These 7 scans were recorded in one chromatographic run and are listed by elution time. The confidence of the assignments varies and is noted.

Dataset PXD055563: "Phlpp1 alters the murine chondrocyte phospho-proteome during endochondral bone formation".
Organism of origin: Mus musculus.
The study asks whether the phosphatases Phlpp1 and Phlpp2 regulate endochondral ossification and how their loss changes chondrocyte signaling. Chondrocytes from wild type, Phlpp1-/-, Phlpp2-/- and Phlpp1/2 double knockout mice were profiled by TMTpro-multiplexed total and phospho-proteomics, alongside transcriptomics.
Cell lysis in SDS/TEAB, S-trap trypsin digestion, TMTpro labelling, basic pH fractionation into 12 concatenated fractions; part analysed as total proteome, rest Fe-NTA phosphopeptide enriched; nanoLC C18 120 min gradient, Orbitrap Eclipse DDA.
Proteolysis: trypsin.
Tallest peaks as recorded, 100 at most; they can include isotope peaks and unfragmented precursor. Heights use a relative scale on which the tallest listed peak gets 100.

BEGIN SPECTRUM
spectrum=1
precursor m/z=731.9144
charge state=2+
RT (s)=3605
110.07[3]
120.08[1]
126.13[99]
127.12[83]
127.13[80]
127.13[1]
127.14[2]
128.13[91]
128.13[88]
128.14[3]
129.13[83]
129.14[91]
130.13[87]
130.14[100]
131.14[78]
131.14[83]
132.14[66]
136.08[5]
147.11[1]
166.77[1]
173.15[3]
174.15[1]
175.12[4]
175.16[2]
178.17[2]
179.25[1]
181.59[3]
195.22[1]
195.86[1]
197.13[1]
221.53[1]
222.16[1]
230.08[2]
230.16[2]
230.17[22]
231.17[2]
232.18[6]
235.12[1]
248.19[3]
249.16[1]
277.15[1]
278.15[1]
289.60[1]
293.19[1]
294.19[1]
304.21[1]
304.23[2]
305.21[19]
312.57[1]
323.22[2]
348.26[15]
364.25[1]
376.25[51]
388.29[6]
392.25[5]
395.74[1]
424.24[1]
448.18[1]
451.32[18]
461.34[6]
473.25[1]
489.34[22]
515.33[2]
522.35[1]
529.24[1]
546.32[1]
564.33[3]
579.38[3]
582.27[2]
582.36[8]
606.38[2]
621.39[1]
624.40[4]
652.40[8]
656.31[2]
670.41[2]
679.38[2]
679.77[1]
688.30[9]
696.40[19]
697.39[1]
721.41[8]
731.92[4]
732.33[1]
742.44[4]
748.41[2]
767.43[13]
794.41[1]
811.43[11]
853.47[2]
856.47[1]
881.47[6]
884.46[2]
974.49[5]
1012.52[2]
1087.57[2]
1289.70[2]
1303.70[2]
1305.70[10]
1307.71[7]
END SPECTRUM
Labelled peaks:
451.32 y1 +K(tmtpro)
582.36 y2 +M
696.40 y3 +N
811.43 y4 +N(deam)
974.49 y5 +Y
1087.57 y6 +I
376.25 b1 +(tmtpro)-A
489.34 b2 +I
652.40 b3 +Y
767.43 b4 +N(deam)
881.47 b5 +N
1012.52 b6 +M
679.38 y3-NH3
794.41 y4-NH3
348.26 a1
461.34 a2
624.40 a3
853.47 a5
731.92 parent^2
230.08 internal-N(deam)N
249.16 internal-IY-CO
277.15 internal-IY
136.08 imm. Y
305.21 intact tag
126.13 reporter
127.12 reporter
127.13 reporter
127.13 reporter
127.14 reporter
128.13 reporter
128.13 reporter
128.14 reporter
129.13 reporter
129.14 reporter
130.13 reporter
130.14 reporter
131.14 reporter
131.14 reporter
132.14 reporter
Proposed sequence: (tmtpro)-AIYN(deam)NMK(tmtpro), firm
Calculated monoisotopic mass: 1461.8147 Da
Precursor error: -0.3 ppm

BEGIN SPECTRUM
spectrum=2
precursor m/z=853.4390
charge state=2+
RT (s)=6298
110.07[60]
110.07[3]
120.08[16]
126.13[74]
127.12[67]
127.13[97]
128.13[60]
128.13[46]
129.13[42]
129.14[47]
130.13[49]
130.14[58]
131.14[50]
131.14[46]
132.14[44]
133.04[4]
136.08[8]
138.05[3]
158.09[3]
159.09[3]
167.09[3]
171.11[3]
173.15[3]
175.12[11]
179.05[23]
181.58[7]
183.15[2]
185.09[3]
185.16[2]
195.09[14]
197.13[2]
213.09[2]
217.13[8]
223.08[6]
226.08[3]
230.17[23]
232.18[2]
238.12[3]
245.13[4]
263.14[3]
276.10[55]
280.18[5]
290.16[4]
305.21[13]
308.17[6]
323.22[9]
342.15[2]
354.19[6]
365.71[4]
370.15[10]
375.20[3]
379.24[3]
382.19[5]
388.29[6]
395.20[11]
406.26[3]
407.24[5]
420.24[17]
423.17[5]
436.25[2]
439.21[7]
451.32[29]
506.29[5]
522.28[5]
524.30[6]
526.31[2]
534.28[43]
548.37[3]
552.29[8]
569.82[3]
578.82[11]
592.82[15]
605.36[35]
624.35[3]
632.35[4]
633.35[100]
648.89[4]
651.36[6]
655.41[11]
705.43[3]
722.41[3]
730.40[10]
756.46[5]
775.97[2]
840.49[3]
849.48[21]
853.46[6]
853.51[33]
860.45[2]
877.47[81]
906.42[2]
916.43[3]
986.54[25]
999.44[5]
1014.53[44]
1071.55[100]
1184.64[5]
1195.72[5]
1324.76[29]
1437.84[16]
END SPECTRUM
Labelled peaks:
179.05 y1 +C(cam)
276.10 y2 +P
423.17 y3 +F
420.24 b1 +(tmtpro)-D
534.28 b2 +N
633.35 b3 +V
730.40 b4 +P
877.47 b5 +F
1014.53 b6 +H
1071.55 b7 +G
1184.64 b8 +L
592.82 b8^2
860.45 b5-NH3
506.29 a2
605.36 a3
849.48 a5
986.54 a6
167.09 internal-HG-CO
171.11 internal-GL
195.09 internal-HG
197.13 internal-VP
217.13 internal-PF-CO
245.13 internal-PF
308.17 internal-HGL
342.15 internal-FHG
382.19 internal-PFH
407.24 internal-HGLV
439.21 internal-PFHG
552.29 internal-PFHGL
651.36 internal-PFHGLV
110.07 imm. H
120.08 imm. F
133.04 imm. C(cam)
305.21 intact tag
126.13 reporter
127.12 reporter
127.13 reporter
128.13 reporter
128.13 reporter
129.13 reporter
129.14 reporter
130.13 reporter
130.14 reporter
131.14 reporter
131.14 reporter
132.14 reporter
Proposed sequence: (tmtpro)-DNVPFHGLVFPC(cam), firm
Calculated monoisotopic mass: 1704.8619 Da
Precursor error: +0.9 ppm
Peptide ends: one end was not made by the enzyme

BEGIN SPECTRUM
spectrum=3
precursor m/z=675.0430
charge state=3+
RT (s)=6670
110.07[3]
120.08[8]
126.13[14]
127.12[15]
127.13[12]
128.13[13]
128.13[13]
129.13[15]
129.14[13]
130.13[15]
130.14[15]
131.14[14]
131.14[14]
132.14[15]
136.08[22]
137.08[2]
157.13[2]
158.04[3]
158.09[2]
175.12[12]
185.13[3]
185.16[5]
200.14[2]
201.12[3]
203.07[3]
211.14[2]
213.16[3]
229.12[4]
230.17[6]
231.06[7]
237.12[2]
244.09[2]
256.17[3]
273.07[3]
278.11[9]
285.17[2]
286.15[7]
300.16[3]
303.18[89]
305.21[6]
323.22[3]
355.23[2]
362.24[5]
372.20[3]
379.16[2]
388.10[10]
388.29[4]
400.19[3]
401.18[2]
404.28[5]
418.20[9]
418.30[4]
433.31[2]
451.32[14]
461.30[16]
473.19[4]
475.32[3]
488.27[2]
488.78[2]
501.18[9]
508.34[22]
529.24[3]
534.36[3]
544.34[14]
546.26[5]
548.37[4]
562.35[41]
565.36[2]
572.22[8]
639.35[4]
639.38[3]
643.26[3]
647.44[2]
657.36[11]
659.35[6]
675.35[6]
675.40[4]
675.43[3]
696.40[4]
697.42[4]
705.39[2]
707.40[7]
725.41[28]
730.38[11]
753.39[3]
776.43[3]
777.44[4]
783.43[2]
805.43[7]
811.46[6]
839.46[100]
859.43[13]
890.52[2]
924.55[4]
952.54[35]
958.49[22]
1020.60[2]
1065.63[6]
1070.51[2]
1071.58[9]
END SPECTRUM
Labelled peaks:
175.12 y1 +R
303.18 y2 +Q
418.20 y3 +N(deam)
546.26 y4 +Q
659.35 y5 +L
730.38 y6 +A
859.43 y7 +E
958.49 y8 +V
1071.58 y9 +I
362.24 b1 +(tmtpro)-G
461.30 b2 +V
562.35 b3 +T
725.41 b4 +Y
839.46 b5 +N
952.54 b6 +I
1065.63 b7 +I
158.09 y1-NH3
285.17 y2-H2O
286.15 y2-NH3
400.19 y3-H2O
401.18 y3-NH3
529.24 y4-NH3
544.34 b3-H2O
707.40 b4-H2O
433.31 a2
534.36 a3
697.42 a4
811.46 a5
924.55 a6
157.13 internal-AL-CO
185.13 internal-AL
185.16 internal-IV-CO
201.12 internal-VT
213.16 internal-IV
229.12 internal-VE
244.09 internal-QN(deam)
278.11 internal-YN
300.16 internal-VEA
379.16 internal-TYN
136.08 imm. Y
305.21 intact tag
126.13 reporter
127.12 reporter
127.13 reporter
128.13 reporter
128.13 reporter
129.13 reporter
129.14 reporter
130.13 reporter
130.14 reporter
131.14 reporter
131.14 reporter
132.14 reporter
137.08 imm. Y isotope
Proposed sequence: (tmtpro)-GVTYNIIVEALQN(deam)QR, firm
Calculated monoisotopic mass: 2022.1070 Da
Precursor error: +0.1 ppm

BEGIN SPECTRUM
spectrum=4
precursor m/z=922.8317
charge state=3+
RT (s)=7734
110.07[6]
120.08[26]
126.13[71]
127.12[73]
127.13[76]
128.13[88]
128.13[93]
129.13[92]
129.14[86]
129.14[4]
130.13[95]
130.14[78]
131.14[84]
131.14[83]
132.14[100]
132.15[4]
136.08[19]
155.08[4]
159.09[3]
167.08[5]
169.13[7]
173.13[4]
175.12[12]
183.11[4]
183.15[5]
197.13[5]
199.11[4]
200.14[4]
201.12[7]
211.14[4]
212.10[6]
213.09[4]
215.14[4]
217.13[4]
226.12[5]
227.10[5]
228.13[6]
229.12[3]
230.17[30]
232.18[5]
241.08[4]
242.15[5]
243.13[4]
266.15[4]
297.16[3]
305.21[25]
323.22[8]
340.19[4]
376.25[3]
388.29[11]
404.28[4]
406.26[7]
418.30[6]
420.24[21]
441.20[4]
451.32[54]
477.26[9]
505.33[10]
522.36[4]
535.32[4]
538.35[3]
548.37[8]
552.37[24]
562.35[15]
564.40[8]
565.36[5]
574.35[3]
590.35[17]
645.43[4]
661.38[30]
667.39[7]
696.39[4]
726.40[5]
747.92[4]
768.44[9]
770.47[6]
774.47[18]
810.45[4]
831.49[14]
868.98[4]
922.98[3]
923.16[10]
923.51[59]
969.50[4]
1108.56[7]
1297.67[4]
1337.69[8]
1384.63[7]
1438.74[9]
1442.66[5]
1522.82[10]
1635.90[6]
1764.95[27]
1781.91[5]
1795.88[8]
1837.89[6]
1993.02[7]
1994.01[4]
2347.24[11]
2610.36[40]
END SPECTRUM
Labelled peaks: none
Proposed sequence: unidentified

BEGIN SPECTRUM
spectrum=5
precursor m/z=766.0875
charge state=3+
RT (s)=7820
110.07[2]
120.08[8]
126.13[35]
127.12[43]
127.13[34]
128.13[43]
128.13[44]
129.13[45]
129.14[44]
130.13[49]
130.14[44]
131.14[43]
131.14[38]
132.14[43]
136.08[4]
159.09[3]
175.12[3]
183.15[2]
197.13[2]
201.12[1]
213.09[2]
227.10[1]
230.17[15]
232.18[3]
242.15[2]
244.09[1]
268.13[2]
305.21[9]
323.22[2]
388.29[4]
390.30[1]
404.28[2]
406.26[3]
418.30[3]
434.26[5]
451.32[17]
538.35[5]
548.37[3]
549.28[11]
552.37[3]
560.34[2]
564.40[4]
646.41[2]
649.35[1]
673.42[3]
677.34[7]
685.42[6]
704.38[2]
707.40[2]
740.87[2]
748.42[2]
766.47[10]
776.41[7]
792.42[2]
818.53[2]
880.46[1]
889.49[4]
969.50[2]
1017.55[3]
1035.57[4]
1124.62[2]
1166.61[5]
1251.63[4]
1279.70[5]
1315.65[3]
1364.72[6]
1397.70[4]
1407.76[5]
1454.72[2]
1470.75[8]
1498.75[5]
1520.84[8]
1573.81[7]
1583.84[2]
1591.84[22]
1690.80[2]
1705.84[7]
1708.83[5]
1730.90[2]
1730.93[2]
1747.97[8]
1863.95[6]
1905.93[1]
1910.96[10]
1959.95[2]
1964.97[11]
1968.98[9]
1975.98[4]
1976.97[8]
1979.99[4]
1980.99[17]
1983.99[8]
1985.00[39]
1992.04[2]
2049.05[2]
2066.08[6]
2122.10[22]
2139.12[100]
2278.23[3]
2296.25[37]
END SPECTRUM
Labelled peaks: none
Proposed sequence: none found

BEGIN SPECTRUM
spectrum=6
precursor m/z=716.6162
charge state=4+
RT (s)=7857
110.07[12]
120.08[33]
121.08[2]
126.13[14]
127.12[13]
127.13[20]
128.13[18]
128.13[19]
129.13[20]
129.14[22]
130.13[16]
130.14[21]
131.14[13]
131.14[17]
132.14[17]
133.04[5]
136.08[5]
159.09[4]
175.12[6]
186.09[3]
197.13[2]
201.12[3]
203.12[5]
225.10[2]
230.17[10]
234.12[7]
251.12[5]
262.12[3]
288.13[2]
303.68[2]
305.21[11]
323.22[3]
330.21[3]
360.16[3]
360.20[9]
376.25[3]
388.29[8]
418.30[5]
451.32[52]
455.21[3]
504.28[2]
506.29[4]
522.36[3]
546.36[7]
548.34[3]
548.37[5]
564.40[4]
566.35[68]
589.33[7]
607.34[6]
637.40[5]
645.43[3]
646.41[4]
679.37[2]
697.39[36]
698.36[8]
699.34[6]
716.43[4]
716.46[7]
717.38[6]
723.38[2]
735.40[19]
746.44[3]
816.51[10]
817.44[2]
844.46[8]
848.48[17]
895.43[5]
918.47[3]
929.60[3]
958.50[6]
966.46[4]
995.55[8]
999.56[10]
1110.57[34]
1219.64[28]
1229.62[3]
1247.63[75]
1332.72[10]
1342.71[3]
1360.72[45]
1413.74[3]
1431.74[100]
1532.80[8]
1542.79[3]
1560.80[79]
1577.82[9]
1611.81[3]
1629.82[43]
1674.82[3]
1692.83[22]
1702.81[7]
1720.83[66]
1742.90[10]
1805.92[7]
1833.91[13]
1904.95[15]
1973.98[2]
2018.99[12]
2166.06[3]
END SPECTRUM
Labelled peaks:
451.32 y1 +K(tmtpro)
566.35 y2 +D
697.39 y3 +M
844.46 y4 +F
958.50 y5 +N
506.29 b3 +(tmtpro)-GSG
607.34 b4 +T
735.40 b5 +Q
848.48 b6 +L
995.55 b7 +F
1110.57 b8 +D
1247.63 b9 +H
1360.72 b10 +I
1560.80 b12 +AE
1720.83 b13 +C(cam)
1833.91 b14 +L
1904.95 b15 +A
2018.99 b16 +N
2166.06 b17 +F
548.34 y2-H2O
679.37 y3-H2O
589.33 b4-H2O
1229.62 b9-H2O
1342.71 b10-H2O
1413.74 b11-H2O
1542.79 b12-H2O
1702.81 b13-H2O
1219.64 a9
1332.72 a10
1532.80 a12
1692.83 a13
1805.92 a14
186.09 internal-AN
234.12 internal-NF-CO
262.12 internal-NF
110.07 imm. H
120.08 imm. F
133.04 imm. C(cam)
305.21 intact tag
126.13 reporter
127.12 reporter
127.13 reporter
128.13 reporter
128.13 reporter
129.13 reporter
129.14 reporter
130.13 reporter
130.14 reporter
131.14 reporter
131.14 reporter
132.14 reporter
121.08 imm. F isotope
Proposed sequence: (tmtpro)-GSGTQLFDHIAEC(cam)LANFMDK(tmtpro) as its M+1 isotope, firm
Calculated monoisotopic mass: 2861.4337 Da

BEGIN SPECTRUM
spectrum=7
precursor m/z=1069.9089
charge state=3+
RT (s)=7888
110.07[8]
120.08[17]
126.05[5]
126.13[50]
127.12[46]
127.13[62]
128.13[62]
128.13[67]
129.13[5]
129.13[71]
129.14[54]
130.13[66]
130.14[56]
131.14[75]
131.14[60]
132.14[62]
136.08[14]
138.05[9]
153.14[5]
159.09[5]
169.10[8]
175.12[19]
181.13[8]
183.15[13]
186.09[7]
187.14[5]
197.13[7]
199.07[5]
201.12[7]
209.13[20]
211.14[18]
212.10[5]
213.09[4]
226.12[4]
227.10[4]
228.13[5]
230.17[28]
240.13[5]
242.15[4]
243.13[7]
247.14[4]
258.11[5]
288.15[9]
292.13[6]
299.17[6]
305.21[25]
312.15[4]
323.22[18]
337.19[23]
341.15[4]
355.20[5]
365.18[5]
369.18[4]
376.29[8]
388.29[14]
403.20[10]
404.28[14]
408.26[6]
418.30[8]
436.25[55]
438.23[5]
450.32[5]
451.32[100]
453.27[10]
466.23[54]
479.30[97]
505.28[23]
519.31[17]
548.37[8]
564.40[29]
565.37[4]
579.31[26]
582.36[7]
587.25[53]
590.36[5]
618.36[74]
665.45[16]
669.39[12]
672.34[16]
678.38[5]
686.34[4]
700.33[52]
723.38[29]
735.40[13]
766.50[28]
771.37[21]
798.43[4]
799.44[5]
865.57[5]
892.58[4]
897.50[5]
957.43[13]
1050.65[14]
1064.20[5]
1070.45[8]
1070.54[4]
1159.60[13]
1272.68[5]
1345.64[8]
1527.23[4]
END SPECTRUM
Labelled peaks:
451.32 y1 +K(tmtpro)
564.40 y2 +I
665.45 y3 +T
766.50 y4 +T
865.57 y5 +V
1050.65 y7 +GQ
436.25 b1 +(tmtpro)-M
587.25 b2 +C(triox)
700.33 b3 +L
771.37 b4 +A
957.43 b6 +AD
408.26 a1
672.34 a3
258.11 internal-AAD
292.13 internal-AGY
299.17 internal-LGQ
312.15 internal-DVP
453.27 internal-PLIE
136.08 imm. Y
305.21 intact tag
126.13 reporter
127.12 reporter
127.13 reporter
128.13 reporter
128.13 reporter
129.13 reporter
129.13 reporter
129.14 reporter
130.13 reporter
130.14 reporter
131.14 reporter
131.14 reporter
132.14 reporter
Proposed sequence: (tmtpro)-MC(triox)LAADVPLIESGTAGYLGQVTTIK(tmtpro), good
Calculated monoisotopic mass: 3206.7064 Da
Precursor error: -0.5 ppm